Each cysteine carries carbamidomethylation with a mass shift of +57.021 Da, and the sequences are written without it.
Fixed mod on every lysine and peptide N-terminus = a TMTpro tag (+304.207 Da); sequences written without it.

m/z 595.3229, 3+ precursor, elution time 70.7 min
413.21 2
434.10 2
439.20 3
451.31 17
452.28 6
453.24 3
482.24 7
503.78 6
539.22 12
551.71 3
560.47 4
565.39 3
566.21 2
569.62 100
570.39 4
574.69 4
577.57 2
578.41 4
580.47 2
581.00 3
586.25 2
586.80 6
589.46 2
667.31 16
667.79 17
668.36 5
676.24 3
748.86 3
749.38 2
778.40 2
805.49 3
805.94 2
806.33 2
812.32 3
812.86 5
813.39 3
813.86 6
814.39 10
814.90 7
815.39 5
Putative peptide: EATRDEVLDYLR, 99%
Calculated mass: 1782.9437 Da; Error: +1.8 ppm; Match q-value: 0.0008; Measured neutral mass: 1782.947 Da; Residues the ladder does not order: E1-E6, V7-D9, Y10-R12
Identified fragments:
413.21 2 none
434.10 2 none
439.20 3 none
451.31 17 y3
452.28 6 y3 isotope
453.24 3 none
482.24 7 none
503.78 6 none
539.22 12 none
551.71 3 none
560.47 4 none
565.39 3 none
566.21 2 none
569.62 100 none
570.39 4 none
574.69 4 none
577.57 2 none
578.41 4 none
580.47 2 none
581.00 3 none
586.25 2 none
586.80 6 none
589.46 2 none
667.31 16 none
667.79 17 b9 2+
668.36 5 none
676.24 3 none
748.86 3 none
749.38 2 none
778.40 2 y6
805.49 3 none
805.94 2 none
806.33 2 none
812.32 3 none
812.86 5 none
813.39 3 none
813.86 6 none
814.39 10 none
814.90 7 none
815.39 5 none

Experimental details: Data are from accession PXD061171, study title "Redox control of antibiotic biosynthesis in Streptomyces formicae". Sample origin: Streptomyces formicae. Proteins were digested with trypsin. The measurements used Orbitrap Eclipse as the mass spectrometer and CID for fragmentation. The fragment scans are low resolution (about ±0.5 m/z).